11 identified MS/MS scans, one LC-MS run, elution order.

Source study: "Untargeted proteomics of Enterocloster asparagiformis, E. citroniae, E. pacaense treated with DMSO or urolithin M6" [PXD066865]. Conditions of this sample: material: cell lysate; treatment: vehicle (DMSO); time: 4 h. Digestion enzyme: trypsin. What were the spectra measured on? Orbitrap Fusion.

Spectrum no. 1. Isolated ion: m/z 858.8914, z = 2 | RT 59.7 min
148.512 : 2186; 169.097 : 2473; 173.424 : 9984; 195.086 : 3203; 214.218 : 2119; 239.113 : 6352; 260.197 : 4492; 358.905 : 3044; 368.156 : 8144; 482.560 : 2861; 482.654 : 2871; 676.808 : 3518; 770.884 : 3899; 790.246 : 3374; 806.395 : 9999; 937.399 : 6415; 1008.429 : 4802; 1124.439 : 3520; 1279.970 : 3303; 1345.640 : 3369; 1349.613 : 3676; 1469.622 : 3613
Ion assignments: {"937.399": "y8", "1008.429": "y9", "1349.613": "y12", "239.113": "b2", "368.156": "b3", "1469.622": "b13"}
Peptide candidates:
- THELIDAPTC[+58.0055]NSETK, 90%
Organism: Enterocloster citroniae
Observed mass: 1715.768 Da

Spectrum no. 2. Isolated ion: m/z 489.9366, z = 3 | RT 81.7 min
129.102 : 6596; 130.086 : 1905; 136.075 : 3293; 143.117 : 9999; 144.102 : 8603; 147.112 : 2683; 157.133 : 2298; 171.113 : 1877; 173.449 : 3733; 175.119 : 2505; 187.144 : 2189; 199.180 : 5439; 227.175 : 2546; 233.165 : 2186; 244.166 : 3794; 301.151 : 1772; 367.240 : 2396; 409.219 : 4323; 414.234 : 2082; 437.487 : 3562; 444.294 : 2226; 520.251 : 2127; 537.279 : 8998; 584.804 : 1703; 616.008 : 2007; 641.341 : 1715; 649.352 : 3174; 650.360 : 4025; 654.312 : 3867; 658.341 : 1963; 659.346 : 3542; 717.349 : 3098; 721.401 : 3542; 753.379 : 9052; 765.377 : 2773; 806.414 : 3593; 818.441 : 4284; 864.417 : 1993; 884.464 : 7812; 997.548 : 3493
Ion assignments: {"175.119": "y1", "409.219": "y3", "537.279": "y4", "650.360": "y5", "721.401": "y6", "884.464": "y7", "997.548": "y8", "649.352": "y11++", "171.113": "b2", "818.441": "b8", "520.251": "y4-NH3", "143.117": "a2", "301.151": "int. DGK", "414.234": "int. IDGK", "136.075": "imm(Y)"}
Peptide candidates:
- GIDGKIYAIQYAR, 99%
Molecular formula: C67H106N18O19
Precursor mass error: -0.1 ppm
Intensity explained: 43%
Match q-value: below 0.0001
Observed mass: 1466.788 Da

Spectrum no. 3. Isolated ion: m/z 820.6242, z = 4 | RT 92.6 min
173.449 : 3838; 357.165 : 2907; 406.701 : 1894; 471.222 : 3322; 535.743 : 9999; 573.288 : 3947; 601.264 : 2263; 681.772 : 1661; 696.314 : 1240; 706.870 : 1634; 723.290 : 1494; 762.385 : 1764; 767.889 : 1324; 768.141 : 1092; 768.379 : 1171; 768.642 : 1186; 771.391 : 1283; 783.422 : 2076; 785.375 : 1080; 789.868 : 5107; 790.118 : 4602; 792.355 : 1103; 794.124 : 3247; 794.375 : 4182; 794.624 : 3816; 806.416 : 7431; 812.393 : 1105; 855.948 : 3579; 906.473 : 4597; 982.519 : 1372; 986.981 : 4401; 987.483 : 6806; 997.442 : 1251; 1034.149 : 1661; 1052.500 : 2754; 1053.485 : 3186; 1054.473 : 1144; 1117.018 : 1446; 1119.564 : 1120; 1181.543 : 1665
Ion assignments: {"573.288": "y5", "783.422": "y7", "982.519": "y10", "706.870": "y14++", "806.416": "y16++", "855.948": "y17++", "906.473": "y18++", "986.981": "y19++", "1052.500": "y20++", "1117.018": "y21++", "1181.543": "y22++", "762.385": "y15-NH3++", "987.483": "y19++ M+1"}
Peptide candidates:
- [+42.0106]-M[+15.9949]IYSHEVEEMC[+58.0055]TVAQGVHHGAAPIPEEAK, 90%
Observed mass: 3278.468 Da

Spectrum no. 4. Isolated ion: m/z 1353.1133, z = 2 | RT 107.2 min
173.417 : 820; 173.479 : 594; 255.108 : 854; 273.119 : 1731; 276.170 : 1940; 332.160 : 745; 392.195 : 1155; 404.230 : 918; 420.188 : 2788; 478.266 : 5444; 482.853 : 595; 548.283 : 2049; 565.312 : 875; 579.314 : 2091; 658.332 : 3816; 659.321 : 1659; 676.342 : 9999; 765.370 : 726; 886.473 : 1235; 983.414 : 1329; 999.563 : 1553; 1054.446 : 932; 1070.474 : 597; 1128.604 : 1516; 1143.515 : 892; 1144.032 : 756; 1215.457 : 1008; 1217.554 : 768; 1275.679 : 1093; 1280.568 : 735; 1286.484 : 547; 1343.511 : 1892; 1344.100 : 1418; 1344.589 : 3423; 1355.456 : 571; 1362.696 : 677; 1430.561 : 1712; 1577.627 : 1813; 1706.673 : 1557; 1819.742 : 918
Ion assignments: {"478.266": "y4", "579.314": "y5", "765.370": "y7", "983.414": "y9", "1054.446": "y10", "1215.457": "y11", "1286.484": "y12", "1343.511": "y13", "1430.561": "y14", "1577.627": "y15", "1706.673": "y16", "1819.742": "y17", "1143.515": "y21++", "273.119": "b3", "420.188": "b4", "548.283": "b5", "676.342": "b6", "886.473": "b8", "999.563": "b9", "1128.604": "b10", "1275.679": "b11", "1362.696": "b12", "1070.474": "y20-H2O++", "255.108": "b3-H2O", "658.332": "b6-H2O", "659.321": "b6-NH3", "392.195": "a4", "1344.100": "precursor-H2O++", "1344.589": "precursor-NH3++", "276.170": "int. FK", "332.160": "int. PYA", "404.230": "int. QFK"}
Peptide candidates:
- GSQFKQPLLEFSGAC[+58.0055]AGC[+58.0055]GETPYAK, 90%
Observed mass: 2704.212 Da

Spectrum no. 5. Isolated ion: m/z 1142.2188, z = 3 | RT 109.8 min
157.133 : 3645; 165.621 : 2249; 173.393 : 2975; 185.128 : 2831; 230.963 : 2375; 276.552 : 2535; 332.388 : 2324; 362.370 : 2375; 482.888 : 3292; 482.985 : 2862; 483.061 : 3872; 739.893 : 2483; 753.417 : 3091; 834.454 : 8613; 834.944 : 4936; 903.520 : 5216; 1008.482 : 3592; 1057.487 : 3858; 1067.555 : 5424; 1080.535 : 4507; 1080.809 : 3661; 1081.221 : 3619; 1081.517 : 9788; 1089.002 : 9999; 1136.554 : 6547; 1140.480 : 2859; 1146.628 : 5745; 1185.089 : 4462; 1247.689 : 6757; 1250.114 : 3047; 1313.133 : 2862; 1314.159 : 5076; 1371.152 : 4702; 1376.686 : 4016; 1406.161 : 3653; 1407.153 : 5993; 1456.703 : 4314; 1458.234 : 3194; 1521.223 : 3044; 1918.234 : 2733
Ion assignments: {"903.520": "y9", "1146.628": "y12", "1247.689": "y13", "834.454": "y16++", "1080.535": "y20++", "1313.133": "y24++", "1406.161": "y26++", "1456.703": "y27++", "185.128": "b2", "1057.487": "b10", "157.133": "a2", "1136.554": "precursor-NH3+++"}
Peptide candidates:
- ALAEQTADQEAHETFDYKETGSVSTGLGDLLK, 90%
Molecular formula: C147H230N38O56
Precursor mass error: +0.8 ppm
Intensity explained: 35%
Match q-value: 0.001
Organism: Enterocloster hominis
Observed mass: 3423.635 Da

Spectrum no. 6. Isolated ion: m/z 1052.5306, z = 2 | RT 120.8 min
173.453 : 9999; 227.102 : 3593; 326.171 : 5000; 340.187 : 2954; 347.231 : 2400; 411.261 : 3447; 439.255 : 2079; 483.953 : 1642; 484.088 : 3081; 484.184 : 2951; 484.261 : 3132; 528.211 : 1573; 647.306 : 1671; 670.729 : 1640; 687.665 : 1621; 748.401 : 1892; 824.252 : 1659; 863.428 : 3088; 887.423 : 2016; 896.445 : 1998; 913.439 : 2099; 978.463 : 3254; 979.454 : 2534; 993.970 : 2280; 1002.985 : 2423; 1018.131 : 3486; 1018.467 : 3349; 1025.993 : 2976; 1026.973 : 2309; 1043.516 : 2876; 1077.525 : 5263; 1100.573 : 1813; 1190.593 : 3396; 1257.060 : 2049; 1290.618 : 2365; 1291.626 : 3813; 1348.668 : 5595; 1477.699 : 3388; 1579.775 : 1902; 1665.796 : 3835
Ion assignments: {"347.231": "y3", "748.401": "y7", "863.428": "y8", "978.463": "y9", "1077.525": "y10", "1190.593": "y11", "1348.668": "y13", "1477.699": "y14", "1665.796": "y16", "1002.985": "y19++", "326.171": "b3", "439.255": "b4", "993.970": "y19-H2O++", "896.445": "b9-H2O", "411.261": "a4", "1043.516": "precursor-H2O++", "227.102": "int. PE", "340.187": "int. PEI"}
Peptide candidates:
- VPEISTEGTLVDDAMAQSLK, 99%
Molecular formula: C89H150N22O34S
Precursor mass error: +2.9 ppm
Intensity explained: 50%
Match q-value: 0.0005
Observed mass: 2103.047 Da

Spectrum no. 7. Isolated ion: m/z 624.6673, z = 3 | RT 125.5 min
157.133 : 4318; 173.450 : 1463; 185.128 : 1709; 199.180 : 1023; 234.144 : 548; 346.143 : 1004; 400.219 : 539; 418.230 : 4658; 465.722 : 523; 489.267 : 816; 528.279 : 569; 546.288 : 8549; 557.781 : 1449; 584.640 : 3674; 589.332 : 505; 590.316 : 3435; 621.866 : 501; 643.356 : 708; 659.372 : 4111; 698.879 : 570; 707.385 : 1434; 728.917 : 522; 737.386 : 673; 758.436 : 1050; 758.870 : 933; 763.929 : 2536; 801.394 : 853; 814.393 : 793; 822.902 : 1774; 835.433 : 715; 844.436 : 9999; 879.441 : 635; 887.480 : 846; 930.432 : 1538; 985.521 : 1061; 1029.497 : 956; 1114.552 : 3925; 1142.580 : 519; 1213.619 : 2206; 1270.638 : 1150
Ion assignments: {"234.144": "y2", "418.230": "y4", "489.267": "y5", "546.288": "y6", "659.372": "y7", "758.436": "y8", "887.480": "y9", "643.356": "y12++", "707.385": "y13++", "763.929": "y14++", "844.436": "y15++", "185.128": "b2", "346.143": "b3", "985.521": "b8", "1114.552": "b9", "557.781": "b9++", "1213.619": "b10", "400.219": "y4-H2O", "528.279": "y6-H2O", "698.879": "y13-NH3++", "835.433": "y15-H2O++", "157.133": "a2"}
Peptide candidates:
- ALC[+58.0055]LQRLEEVLGAPSSK, 90%
Organism: Enterocloster hominis
Observed mass: 1870.980 Da

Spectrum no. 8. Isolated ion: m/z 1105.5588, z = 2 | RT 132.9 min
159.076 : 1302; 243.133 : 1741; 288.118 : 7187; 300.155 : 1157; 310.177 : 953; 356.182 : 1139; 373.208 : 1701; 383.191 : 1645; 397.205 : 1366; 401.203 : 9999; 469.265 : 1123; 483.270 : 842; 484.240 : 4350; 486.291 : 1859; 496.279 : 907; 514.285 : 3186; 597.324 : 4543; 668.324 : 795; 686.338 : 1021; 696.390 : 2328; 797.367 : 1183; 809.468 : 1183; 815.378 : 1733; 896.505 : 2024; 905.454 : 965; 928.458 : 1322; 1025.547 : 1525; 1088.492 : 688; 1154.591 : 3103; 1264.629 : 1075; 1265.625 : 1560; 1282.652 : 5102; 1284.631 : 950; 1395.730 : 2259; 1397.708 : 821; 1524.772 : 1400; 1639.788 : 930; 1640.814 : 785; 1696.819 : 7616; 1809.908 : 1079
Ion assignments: {"310.177": "y2", "397.205": "y3", "484.240": "y4", "597.324": "y5", "696.390": "y6", "809.468": "y7", "896.505": "y8", "1025.547": "y9", "1154.591": "y10", "1282.652": "y11", "1395.730": "y12", "1524.772": "y13", "1639.788": "y14", "1696.819": "y15", "1809.908": "y16", "905.454": "y16++", "159.076": "b2", "288.118": "b3", "401.203": "b4", "514.285": "b5", "686.338": "b7", "815.378": "b8", "928.458": "b9", "1264.629": "y11-H2O", "1265.625": "y11-NH3", "383.191": "b4-H2O", "496.279": "b5-H2O", "668.324": "b7-H2O", "797.367": "b8-H2O", "373.208": "a4", "486.291": "a5", "243.133": "int. EL", "300.155": "int. GEL"}
Peptide candidates:
- TGELIGDEIQEESLVLSSYK, 99%
Molecular formula: C96H156N22O37
Precursor mass error: +1.3 ppm
Intensity explained: 93%
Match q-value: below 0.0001
Organism: Enterocloster hominis
Observed mass: 2209.103 Da

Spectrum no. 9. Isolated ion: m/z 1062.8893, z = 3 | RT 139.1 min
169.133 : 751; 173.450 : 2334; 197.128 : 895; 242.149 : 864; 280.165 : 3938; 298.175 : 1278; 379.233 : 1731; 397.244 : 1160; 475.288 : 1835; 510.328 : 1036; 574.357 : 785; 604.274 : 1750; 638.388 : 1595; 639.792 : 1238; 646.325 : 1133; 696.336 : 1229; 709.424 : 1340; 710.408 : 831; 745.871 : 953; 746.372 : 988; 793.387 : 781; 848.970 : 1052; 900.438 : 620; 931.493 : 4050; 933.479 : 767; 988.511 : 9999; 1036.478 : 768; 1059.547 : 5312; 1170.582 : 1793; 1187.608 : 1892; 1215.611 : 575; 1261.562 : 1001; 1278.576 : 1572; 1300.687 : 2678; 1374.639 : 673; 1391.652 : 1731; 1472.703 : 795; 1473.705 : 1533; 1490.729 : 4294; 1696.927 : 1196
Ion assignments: {"475.288": "y4", "574.357": "y5", "931.493": "y8", "988.511": "y9", "1059.547": "y10", "1187.608": "y11", "1300.687": "y12", "1696.927": "y16", "848.970": "y16++", "646.325": "b6", "793.387": "b7", "1036.478": "b9", "1278.576": "b12", "1391.652": "b13", "1490.729": "b14", "1170.582": "y11-NH3", "1261.562": "b12-NH3", "1374.639": "b13-NH3", "1472.703": "b14-H2O", "1473.705": "b14-NH3", "169.133": "int. VP-CO", "197.128": "int. VP", "242.149": "int. QI", "280.165": "int. PVT-H2O", "298.175": "int. PVT", "397.244": "int. VPVT", "510.328": "int. PVTVL", "638.388": "int. PVTVLQ"}
Peptide candidates:
- VGM[+15.9949]TQIFNENGALVPVTVLQAGPC[+58.0055]VVTQVK, 90%
Observed mass: 3185.646 Da

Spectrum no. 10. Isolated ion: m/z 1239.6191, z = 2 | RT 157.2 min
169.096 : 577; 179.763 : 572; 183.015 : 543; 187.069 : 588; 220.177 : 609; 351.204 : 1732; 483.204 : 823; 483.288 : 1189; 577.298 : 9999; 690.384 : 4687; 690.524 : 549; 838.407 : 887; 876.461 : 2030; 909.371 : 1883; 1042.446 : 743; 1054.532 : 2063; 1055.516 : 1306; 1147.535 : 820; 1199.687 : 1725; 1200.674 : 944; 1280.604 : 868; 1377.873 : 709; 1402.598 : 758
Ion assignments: {"351.204": "y3", "577.298": "y5", "690.384": "y6", "876.461": "y7", "1199.687": "y10", "1054.532": "y20++", "169.096": "int. PA"}
Peptide candidates:
- IAGEPAGSGGFGYDPILWLPEFGK, 90%
Molecular formula: C118H168N26O33
Precursor mass error: -1.2 ppm
Intensity explained: 62%
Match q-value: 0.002
Organism: [Clostridium] asparagiforme
Observed mass: 2477.224 Da

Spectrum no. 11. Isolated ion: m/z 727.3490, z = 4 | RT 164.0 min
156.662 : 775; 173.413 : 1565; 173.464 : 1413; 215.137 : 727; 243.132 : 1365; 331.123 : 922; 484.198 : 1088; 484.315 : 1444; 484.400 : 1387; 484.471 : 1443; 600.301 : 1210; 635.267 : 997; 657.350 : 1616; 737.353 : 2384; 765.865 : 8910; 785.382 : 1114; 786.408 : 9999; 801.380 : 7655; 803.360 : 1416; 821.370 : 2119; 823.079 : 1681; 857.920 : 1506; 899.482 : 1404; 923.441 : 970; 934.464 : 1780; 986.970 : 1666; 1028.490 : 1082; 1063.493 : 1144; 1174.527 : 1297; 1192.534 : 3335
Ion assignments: {"786.408": "y6", "899.482": "y7", "600.301": "y10++", "737.353": "y12++", "765.865": "y13++", "801.380": "y14++", "857.920": "y15++", "986.970": "y17++", "635.267": "b6", "821.370": "b8", "934.464": "b9", "1063.493": "b10", "1192.534": "b11", "803.360": "b8-H2O", "1174.527": "b11-H2O", "215.137": "int. LE-CO", "243.132": "int. LE"}
Peptide candidates:
- FGSDVESVLEEIAGC[+58.0055]LGNEIPEEQKR, 90%
Organism: Enterocloster citroniae
Observed mass: 2905.367 Da